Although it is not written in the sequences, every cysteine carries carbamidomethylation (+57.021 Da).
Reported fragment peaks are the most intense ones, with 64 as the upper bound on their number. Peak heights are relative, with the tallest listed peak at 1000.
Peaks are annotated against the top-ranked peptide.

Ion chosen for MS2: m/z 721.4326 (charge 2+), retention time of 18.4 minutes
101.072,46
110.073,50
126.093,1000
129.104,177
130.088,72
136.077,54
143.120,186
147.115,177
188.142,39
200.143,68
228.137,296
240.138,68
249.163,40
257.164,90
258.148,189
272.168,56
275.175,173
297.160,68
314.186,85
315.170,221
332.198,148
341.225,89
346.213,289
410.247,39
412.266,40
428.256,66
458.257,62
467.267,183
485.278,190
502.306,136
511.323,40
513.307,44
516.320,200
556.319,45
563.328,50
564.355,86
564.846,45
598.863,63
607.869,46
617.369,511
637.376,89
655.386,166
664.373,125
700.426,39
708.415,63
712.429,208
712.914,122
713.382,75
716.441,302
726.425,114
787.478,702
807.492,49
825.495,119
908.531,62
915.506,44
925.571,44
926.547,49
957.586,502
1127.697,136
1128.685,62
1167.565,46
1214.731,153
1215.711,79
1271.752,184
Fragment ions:
y1 147.115
y12 1214.731
y12^2 607.869
y13 1271.752
b3 228.137
b4 341.225
b6 513.307
y1-18 129.104
y1-17 130.088
y6-17 655.386
y12-18^2 598.863
a2 143.120
a3 200.143
precursor-18^2 712.429
precursor-17^2 712.914
internal ISG-18 240.138
internal ISG 258.148
Putative peptide: VAGITAISGKPGDKK, 30%
Observed mass: 1440.851 Da

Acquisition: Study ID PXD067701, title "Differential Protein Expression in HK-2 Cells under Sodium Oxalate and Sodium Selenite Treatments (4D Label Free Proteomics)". The origin of the sample is Homo sapiens. Conditions of this sample: strain: HK-2; material: cells; treatment: sodium oxalate. The proteins underwent trypsin digestion. The instrument was Q Exactive, and the fragmentation method was HCD.